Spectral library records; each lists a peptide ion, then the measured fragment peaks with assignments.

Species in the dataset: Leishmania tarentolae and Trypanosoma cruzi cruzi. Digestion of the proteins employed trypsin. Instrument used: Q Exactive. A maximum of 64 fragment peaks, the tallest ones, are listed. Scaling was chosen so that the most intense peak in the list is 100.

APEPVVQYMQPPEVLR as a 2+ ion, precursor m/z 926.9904
1555.826, 17% <y13>
1359.708, 20% <y11>
1285.208, 8%
1260.642, 44% <y10>
1214.973, 8%
1211.725, 10%
1132.585, 26% <y9>
985.438, 9%
969.517, 24% <y8>
838.480, 18% <y7>
781.537, 9%
710.416, 72% <y6>
494.258, 9% <b5>
424.252, 10% <int(PVVQ)>
423.223, 13% <int(PEPV)>
368.403, 8%
352.998, 11%
314.873, 7%
298.138, 16% <b3>
296.197, 14% <int(PVV)>
227.101, 8% <int(PE)>
212.023, 8%
211.009, 8%
210.024, 100%
199.106, 8% <int(PE-CO)>
197.128, 20% <int(PV)>
178.053, 15%
175.118, 7% <y1>
169.133, 15% <int(PV-CO)>
169.096, 10% <b2>
141.102, 12% <a2>
Match confidence: 0.90

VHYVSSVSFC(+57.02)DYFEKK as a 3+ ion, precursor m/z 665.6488
1224.531, 20%
1223.547, 36% <y9>
1173.896, 20%
989.445, 59% <y7>
859.425, 25% <b8>
829.414, 56% <y6>
828.434, 36%
714.386, 25% <y5>
673.333, 30% <b6>
655.320, 36% <b6-H2O>
557.325, 35%
551.319, 24% <y4>
400.198, 65% <b3>
312.179, 23%
276.066, 19% <int(C(+57.02)D)>
275.207, 20% <y2>
258.244, 17%
257.052, 26%
237.135, 100% <b2>
235.144, 45%
220.108, 32%
210.026, 60%
209.140, 39% <a2>
205.035, 20%
199.182, 19%
180.700, 18%
178.054, 37%
175.119, 41%
173.130, 31%
169.134, 19%
166.061, 65%
165.102, 20%
145.098, 19%
144.106, 18%
137.080, 20%
Match confidence: 0.99